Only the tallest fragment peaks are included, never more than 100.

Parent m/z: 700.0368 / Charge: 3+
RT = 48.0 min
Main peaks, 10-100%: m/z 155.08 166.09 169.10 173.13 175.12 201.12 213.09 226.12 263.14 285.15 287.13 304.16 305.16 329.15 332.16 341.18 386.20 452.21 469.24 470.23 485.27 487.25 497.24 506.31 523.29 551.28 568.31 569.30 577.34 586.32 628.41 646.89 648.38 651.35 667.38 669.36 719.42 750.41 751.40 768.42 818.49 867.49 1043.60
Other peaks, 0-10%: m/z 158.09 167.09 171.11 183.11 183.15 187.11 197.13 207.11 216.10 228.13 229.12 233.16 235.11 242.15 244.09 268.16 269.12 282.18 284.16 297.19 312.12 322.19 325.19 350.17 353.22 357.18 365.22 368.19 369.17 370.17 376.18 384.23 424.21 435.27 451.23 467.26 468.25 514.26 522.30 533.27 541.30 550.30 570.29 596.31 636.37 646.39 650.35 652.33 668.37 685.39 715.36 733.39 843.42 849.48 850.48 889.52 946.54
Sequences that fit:
- ISSAQLDQPDPGAVAAAAIFR: near certain, 99%
Modifications: none
Theoretical neutral mass: 2097.0855 Da
Precursor mass error: +1.5 ppm
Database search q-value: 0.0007
Observed mass: 2097.089 Da
What each peak is: 719.42: y7; 469.24: b5-H2O; 648.38: y6; 173.13: a2; 287.13: internal SAQ; 201.12: b2; 487.25: b5; 577.34: y5; 226.12: internal PGA; 175.12: y1; 818.49: y8; 1043.60: y11; 285.15: internal AAAA; 506.31: y4; 341.18: b4-H2O; 305.16: y2-NH3; 325.19: internal PGAV; 467.26: internal PGAVAA; 183.11: b2-H2O; 242.15: internal AVA; 946.54: y10; 435.27: y3; 357.18: internal QLD; 843.42: b8; 889.52: y9; 715.36: b7; 322.19: y2; 269.12: internal SAQ-H2O; 522.30: y11++; 158.09: y1-NH3; 228.13: internal GAV

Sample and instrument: Conditions of this sample: genotype: wild type. Protein digestion was performed with trypsin. Method used for fragmentation: HCD.